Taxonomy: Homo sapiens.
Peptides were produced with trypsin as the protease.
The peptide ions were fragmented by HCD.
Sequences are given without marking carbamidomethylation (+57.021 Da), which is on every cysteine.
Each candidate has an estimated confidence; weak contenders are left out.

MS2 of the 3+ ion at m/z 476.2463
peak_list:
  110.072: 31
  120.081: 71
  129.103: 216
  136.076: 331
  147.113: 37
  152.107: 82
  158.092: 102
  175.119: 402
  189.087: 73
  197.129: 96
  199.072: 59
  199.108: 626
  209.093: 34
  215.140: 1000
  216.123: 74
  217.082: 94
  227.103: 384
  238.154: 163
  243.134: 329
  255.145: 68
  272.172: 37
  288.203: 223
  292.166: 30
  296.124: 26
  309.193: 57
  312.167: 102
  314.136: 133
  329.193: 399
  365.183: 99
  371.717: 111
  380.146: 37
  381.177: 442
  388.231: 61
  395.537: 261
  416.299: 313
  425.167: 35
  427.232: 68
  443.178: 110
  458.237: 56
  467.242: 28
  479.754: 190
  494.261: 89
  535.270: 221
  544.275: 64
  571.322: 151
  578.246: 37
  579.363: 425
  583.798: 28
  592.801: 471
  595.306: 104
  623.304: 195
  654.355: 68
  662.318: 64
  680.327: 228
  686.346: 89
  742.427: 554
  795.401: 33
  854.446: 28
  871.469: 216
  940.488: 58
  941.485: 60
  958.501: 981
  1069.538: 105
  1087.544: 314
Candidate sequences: {"LEPESEYYKLR": "near certain"}
Mods: none; Precursor error: +2.2 ppm; Explained intensity: 72%; Bond coverage: 9 of 10; Taxon: Homo sapiens; Neutral mass: 1425.717 Da; Order not shown by the fragments: L1-E2
Peak annotations: 175.119 y1+, 288.203 y2+, 416.299 y3+, 579.363 y4+, 742.427 y5+, 371.717 y5++, 871.469 y6+, 958.501 y7+, 479.754 y7++, 1087.544 y8+, 544.275 y8++, 592.801 y9++, 395.537 y9+++, 243.134 b2+, 158.092 y1-NH3+, 854.446 y6-NH3+, 427.232 y6-H2O++, 940.488 y7-H2O+, 1069.538 y8-H2O+, 535.270 y8-H2O++, 583.798 y9-H2O++, 215.140 a2+, 189.087 internal ES-CO, 199.072 internal ES-H2O, 199.108 internal EP-CO, 209.093 internal EP-H2O, 217.082 internal ES, 227.103 internal EP, 292.166 internal YK, 296.124 internal PES-H2O, 314.136 internal PES, 380.146 internal SEY, 443.178 internal EPES, 136.076 immonium Y, 941.485 y7-H2O+ iso1